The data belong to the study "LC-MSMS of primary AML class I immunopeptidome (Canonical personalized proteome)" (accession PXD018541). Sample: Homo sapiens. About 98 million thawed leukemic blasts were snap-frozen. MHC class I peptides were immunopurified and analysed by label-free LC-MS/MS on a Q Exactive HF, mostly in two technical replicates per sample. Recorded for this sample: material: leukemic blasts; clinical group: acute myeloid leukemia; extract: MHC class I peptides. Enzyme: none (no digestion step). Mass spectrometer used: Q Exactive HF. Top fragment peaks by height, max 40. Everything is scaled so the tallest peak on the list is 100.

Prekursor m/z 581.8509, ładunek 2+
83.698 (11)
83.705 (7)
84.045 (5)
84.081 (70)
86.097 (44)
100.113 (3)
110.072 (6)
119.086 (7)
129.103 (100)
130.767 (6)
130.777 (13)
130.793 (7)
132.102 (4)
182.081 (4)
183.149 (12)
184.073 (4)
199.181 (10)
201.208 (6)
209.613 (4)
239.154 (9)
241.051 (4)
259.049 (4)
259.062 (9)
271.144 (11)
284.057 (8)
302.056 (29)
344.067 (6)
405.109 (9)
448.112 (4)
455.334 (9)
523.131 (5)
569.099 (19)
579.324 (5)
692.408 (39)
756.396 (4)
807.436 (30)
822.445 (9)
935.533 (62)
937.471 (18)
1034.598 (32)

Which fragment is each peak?
84.081 = immonium K-17, 935.533 = y7, 86.097 = immonium L/I, 692.408 = y5, 1034.598 = y8, 807.436 = y6, 579.324 = y4, 84.045 = immonium Q-17, 132.102 = y1

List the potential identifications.
KVKDLRQYL
P(correct): 99%

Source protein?
E3 ubiquitin-protein ligase RNF34 (RNF34, Q969K3), residues 119 to 127.